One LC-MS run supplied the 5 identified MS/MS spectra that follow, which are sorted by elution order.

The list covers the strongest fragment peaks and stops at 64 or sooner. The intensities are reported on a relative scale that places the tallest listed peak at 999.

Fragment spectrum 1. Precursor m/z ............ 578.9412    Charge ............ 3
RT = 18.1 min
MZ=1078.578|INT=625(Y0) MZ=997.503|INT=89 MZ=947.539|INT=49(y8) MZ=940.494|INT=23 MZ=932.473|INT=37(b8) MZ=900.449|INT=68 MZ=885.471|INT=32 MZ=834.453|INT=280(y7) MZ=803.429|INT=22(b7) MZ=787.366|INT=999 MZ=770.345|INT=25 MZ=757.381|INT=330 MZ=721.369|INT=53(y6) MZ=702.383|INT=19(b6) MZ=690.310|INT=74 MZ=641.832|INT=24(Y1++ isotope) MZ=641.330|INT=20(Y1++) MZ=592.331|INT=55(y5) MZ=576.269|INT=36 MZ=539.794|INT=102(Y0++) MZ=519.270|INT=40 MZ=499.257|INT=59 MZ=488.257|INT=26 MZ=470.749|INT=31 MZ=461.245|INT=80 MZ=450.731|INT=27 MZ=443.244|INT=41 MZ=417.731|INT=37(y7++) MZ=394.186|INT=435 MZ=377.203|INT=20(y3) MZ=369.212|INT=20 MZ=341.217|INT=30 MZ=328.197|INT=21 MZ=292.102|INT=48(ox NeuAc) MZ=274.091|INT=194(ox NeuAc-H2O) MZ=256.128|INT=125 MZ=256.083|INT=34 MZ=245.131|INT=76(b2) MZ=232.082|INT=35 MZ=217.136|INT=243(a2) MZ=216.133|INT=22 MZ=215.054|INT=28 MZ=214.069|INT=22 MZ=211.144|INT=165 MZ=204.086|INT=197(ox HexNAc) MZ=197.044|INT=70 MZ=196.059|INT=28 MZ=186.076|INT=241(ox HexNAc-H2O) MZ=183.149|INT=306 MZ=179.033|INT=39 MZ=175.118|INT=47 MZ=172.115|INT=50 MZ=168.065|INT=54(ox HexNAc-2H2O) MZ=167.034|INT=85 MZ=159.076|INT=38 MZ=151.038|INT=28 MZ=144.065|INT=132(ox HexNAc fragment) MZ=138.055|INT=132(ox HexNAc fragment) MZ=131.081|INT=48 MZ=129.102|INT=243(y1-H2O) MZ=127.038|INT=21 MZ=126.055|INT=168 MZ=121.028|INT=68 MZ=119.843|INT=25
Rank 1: MILESKTEK, carrying O-linked sugar of composition HexNAc1Hex1NeuAc1 (+656.228 Da) at an undetermined site
Posterior probability: 90%
Precursor neutral mass: 1733.802 Da

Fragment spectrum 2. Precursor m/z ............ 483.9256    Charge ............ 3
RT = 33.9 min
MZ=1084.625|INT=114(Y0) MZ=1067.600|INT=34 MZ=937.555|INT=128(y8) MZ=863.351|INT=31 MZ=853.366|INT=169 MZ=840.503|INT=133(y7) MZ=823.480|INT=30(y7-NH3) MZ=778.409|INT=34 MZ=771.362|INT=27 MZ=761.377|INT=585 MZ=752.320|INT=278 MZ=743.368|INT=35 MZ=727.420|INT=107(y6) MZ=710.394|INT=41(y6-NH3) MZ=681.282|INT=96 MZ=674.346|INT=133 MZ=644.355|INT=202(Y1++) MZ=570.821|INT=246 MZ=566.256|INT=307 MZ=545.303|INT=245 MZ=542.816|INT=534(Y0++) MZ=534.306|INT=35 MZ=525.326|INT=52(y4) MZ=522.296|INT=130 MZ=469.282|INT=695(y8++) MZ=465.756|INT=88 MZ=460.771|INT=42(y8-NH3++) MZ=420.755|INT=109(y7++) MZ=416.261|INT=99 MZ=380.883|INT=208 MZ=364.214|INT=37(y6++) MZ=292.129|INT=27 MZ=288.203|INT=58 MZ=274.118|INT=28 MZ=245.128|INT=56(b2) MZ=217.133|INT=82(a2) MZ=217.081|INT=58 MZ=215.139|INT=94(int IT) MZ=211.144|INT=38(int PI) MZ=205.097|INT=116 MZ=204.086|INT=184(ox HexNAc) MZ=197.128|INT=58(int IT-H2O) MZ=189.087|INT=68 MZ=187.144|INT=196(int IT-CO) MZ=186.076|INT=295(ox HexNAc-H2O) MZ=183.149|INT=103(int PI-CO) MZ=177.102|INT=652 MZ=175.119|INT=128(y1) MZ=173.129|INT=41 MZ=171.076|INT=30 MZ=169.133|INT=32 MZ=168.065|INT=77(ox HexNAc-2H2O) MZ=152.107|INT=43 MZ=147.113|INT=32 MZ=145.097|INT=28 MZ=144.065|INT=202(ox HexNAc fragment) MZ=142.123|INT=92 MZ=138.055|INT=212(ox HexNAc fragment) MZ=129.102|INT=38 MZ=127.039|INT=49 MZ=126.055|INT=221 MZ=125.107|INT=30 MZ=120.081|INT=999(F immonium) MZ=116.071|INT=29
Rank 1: FPITTPRPR with O-linked sugar of composition HexNAc1Hex1 (+365.132 Da) (unlocalised)
Posterior probability: 90%
Precursor neutral mass: 1448.755 Da

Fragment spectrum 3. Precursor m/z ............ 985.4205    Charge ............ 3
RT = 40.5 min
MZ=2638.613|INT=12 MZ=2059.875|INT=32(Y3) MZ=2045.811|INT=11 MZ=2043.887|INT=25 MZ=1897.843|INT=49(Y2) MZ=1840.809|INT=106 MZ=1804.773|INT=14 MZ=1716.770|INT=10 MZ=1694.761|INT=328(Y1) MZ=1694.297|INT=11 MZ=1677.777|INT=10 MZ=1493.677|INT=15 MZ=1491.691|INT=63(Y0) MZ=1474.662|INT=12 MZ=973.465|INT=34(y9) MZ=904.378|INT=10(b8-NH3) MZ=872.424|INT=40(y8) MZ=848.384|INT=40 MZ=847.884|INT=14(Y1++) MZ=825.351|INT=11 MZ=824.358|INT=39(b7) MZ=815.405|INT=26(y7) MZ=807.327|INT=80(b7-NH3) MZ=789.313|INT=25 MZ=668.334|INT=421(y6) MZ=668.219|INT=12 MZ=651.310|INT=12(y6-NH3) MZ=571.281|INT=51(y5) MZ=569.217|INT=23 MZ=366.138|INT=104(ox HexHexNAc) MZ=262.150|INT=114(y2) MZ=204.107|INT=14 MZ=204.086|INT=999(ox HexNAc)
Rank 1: FENQTGFPPPDSR, glycosylated (about 1461 Da of glycan, composition uncertain), taking the precursor as the M+2 isotope peak
Posterior probability: 90%
Precursor neutral mass: 2953.240 Da

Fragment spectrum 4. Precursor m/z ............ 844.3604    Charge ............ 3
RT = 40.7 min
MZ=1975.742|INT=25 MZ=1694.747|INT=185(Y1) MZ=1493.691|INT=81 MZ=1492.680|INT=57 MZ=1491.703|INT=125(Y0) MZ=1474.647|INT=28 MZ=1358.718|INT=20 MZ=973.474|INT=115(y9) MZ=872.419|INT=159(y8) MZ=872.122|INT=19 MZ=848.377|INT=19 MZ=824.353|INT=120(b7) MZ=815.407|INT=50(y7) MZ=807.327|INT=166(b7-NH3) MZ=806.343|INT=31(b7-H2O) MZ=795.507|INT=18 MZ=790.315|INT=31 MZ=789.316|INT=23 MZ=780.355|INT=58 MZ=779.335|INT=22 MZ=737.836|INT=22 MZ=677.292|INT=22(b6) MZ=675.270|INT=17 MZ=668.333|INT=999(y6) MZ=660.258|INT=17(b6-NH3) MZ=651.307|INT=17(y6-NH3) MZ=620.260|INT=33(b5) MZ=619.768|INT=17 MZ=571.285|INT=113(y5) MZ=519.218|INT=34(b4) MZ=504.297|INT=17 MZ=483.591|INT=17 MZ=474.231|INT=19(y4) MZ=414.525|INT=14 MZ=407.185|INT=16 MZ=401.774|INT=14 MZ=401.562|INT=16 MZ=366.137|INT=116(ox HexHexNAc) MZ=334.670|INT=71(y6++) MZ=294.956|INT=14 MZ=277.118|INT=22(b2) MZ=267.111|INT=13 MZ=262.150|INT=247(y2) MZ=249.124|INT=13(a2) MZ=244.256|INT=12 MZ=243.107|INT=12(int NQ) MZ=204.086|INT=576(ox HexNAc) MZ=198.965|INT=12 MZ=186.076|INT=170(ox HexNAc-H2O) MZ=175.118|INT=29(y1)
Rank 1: FENQTGFPPPDSR, glycosylated (about 1038 Da of glycan, composition uncertain), taking the precursor as the M+1 isotope peak
Posterior probability: 90%
Precursor neutral mass: 2530.059 Da

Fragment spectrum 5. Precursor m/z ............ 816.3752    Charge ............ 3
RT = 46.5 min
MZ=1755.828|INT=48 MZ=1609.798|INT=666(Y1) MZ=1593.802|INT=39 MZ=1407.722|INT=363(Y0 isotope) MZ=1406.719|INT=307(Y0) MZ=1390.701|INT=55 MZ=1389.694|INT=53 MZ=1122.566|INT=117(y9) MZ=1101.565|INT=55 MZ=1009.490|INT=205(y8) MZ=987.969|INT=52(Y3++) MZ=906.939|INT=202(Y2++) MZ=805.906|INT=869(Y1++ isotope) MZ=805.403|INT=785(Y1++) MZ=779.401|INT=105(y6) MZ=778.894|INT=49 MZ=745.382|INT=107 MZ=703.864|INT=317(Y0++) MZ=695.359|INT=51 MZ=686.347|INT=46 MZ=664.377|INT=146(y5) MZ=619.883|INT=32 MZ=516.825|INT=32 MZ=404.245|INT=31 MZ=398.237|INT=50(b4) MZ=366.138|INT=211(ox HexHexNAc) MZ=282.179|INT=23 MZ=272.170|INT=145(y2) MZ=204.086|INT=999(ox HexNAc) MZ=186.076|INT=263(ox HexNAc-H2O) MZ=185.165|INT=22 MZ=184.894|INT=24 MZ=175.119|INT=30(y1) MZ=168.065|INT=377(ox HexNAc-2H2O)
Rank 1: GLNLTEDTYKPR with an N-glycan of about 1038 Da, composition not settled, taking the precursor as the M+2 isotope peak
Posterior probability: 90%
Precursor neutral mass: 2446.104 Da

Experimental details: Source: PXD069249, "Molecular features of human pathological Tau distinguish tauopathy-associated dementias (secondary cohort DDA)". Biological source: Homo sapiens. Conditions of this sample: material: brain tissue, Brodmann area 39; extract: sarkosyl-insoluble fraction; clinical group: corticobasal degeneration. The protease here was trypsin. The fragmentation method was HCD, and the measurements were made on Q Exactive HF.